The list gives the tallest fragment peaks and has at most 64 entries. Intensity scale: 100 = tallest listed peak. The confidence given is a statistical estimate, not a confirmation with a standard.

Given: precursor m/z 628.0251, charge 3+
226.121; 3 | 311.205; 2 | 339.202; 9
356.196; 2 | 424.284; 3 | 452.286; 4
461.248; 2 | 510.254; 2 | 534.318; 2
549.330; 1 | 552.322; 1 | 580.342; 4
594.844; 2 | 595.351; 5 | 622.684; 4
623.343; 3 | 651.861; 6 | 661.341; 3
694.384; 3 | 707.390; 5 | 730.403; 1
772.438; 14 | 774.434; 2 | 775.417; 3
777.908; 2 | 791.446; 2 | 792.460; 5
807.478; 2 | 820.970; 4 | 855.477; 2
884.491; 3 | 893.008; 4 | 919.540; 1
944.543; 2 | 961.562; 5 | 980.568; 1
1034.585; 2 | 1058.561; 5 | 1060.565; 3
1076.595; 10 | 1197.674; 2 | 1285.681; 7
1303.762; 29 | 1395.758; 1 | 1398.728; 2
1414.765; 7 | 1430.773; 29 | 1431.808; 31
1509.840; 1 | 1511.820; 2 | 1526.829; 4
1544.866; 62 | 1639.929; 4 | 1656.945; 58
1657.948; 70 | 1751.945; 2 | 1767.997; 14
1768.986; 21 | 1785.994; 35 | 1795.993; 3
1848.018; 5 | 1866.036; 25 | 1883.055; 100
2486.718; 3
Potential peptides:
- PQLLQNINGIIEAFRR (99%)
Chemical formula: C84H140N26O23 | Precursor error: -2.7 ppm | Explained intensity: 44% | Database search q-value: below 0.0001 | Residues the ladder does not order: G9-I10, I11-E12, A13-R16
Ions assigned: {"226.121": "b2", "311.205": "a3", "339.202": "b3", "452.286": "b4", "549.330": "y4", "580.342": "b5", "594.844": "y10++", "651.861": "y11++", "661.341": "y5-NH3", "694.384": "b6", "707.390": "y12-NH3++", "772.438": "y13++", "774.434": "y6-NH3", "791.446": "y6", "807.478": "b7", "884.491": "y15-NH3++", "893.008": "y15++", "944.543": "y8-NH3", "961.562": "y8", "1058.561": "y9-NH3", "1285.681": "y11-NH3", "1430.773": "y12", "1526.829": "y13-NH3", "1639.929": "y14-NH3", "1656.945": "y14", "1657.948": "y14 M+1", "1767.997": "y15-NH3", "1768.986": "y15-NH3 M+1"}

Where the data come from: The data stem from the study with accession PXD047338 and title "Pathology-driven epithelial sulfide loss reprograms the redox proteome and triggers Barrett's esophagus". The sample analysed here came from Homo sapiens. Recorded for this sample: material: esophageal biopsy. The digesting enzyme was trypsin. Instrument used: timsTOF Pro 2.